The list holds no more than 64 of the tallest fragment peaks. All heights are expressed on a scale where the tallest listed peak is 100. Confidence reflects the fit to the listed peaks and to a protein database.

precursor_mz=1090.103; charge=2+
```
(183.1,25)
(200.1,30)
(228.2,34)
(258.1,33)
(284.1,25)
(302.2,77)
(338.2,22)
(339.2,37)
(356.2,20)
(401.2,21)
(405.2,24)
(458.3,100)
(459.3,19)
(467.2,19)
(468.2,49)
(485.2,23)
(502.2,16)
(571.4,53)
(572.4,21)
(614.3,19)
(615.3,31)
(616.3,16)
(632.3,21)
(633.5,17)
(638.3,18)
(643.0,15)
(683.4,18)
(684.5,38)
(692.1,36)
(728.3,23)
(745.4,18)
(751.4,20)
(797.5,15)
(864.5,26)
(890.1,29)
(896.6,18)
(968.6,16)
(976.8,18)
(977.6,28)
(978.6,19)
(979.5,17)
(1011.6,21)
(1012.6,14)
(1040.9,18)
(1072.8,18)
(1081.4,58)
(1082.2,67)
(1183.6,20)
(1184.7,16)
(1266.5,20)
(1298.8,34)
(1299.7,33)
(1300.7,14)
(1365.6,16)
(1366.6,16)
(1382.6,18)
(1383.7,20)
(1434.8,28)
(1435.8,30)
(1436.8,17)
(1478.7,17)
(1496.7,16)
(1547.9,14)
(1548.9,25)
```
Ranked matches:
* QVQEFLK[Label:13C(6)15N(2)]DGDDVIIIGVFK[Label:13C(6)15N(2)] (0.99)
Modifications: a heavy SILAC label on K7 and a heavy SILAC label on K19; Elemental formula: C88[13C]12H159N19[15N]4O30; Calculated mass: 2178.1907 Da; Matched intensity: 75%; Taxon: Homo sapiens; Precursor neutral mass: 2178.191 Da; Order taken from the database: Q1-V2, G9-D10, F18-K19
Peaks accounted for:
- y4, 458.3
- y2, 302.2
- p-H2O²⁺, 1081.4
- y5, 571.4
- b4-NH3, 468.2
- y6, 684.5
- b3-NH3, 339.2
- b12²⁺, 692.1
- b2, 228.2
- y12, 1298.8
- y12+i, 1299.7
- b5-NH3, 615.3
- y13+i, 1435.8
- a2, 200.1
- b16²⁺, 890.1
- y13, 1434.8
- b7-NH3, 864.5
- y2-H2O, 284.1
- b6-NH3, 728.3
- b4, 485.2
- b3-H2O, 338.2
- b5, 632.3
- y9, 1011.6
- y3, 401.2
- y5+i, 572.4
- b3, 356.2
- y11, 1183.6
- b12+i, 1383.7
- b11-NH3, 1266.5
- y4+i, 459.3
- b4-H2O, 467.2
- b5-H2O, 614.3
- b12, 1382.6
- b6, 745.4
- y17²⁺, 976.8
- y8, 896.6
- b13-NH3, 1478.7
- b5-NH3+i, 616.3
- a8, 968.6
- y11+i, 1184.7
- b12-NH3, 1365.6
- b12-NH3+i, 1366.6
- y7, 797.5
- y14, 1547.9
- y9+i, 1012.6

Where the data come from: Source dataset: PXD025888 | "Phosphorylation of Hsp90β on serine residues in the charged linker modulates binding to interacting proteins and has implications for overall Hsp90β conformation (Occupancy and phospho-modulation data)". Organism of origin: Homo sapiens. Recorded on Orbitrap Fusion. Low-resolution MS/MS; allow 0.5 m/z on fragment masses.